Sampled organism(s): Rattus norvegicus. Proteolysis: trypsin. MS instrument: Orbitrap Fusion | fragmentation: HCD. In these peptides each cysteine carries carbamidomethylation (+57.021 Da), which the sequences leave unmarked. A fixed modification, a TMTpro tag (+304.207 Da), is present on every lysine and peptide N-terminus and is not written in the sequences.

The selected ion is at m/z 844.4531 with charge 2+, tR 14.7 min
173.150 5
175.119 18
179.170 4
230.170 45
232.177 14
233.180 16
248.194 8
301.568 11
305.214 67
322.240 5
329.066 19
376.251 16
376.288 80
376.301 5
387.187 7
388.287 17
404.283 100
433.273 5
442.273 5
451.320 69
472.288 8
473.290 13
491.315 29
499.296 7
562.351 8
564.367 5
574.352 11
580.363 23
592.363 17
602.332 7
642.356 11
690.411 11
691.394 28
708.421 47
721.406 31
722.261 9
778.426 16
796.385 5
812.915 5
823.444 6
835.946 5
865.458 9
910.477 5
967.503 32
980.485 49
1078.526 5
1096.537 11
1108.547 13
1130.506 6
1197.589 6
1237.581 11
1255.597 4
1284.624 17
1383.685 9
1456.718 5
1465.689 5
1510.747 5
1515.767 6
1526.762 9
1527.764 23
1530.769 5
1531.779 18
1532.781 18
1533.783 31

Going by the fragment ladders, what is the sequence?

The uncharged mass of the precursor at m/z 844.4531 (2+) is 1686.892 Da.

Take water plus a proton (19.018) as the start and read the y series from the C-terminus:
y1 451.320: +432.302 = K(+304.21)
y2 580.363: +129.043 = E
y3 708.421: +128.058 = Q
y4 823.444: +115.023 = D
y5 910.477: +87.033 = S
y6 967.503: +57.026 = G
y7 1096.537: +129.034 = E
y8 1197.589: +101.052 = T
y9 1284.624: +87.035 = S
What is left from the last y ion to MH+: 403.27 = V with the terminal +304.21

From a start of one proton (1.007), the b ions read from the N-terminal end:
b1 404.283: +403.276 = V with the terminal +304.21
b2 491.315: +87.032 = S
b3 592.363: +101.048 = T
b4 721.406: +129.043 = E
b5 778.426: +57.020 = G
b6 865.458: +87.032 = S
b7 980.485: +115.027 = D
b8 1108.547: +128.062 = Q
b9 1237.581: +129.034 = E
Going from the last b ion to the whole peptide (MH+ minus water): 432.31 = K(+304.21)

The match is VSTEGSDQEK (calculated mass 1686.892 Da).

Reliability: high, 99%
Matched peaks: {"b1": 404.283, "a1": 376.288, "y1": 451.320, "tag ion": 305.214, "b7": 980.485, "y3": 708.421, "y6": 967.503, "b4": 721.406, "b2": 491.315, "y3-NH3": 691.394, "y2": 580.363, "y9": 1284.624, "b3": 592.363, "b5": 778.426, "b8": 1108.547, "y3-H2O": 690.411, "y7": 1096.537, "b9": 1237.581, "b3-H2O": 574.352, "b6": 865.458, "y2-H2O": 562.351, "y4": 823.444, "y8": 1197.589, "y5": 910.477, "y7-H2O": 1078.526, "parent-NH3²⁺": 835.946, "a3": 564.367}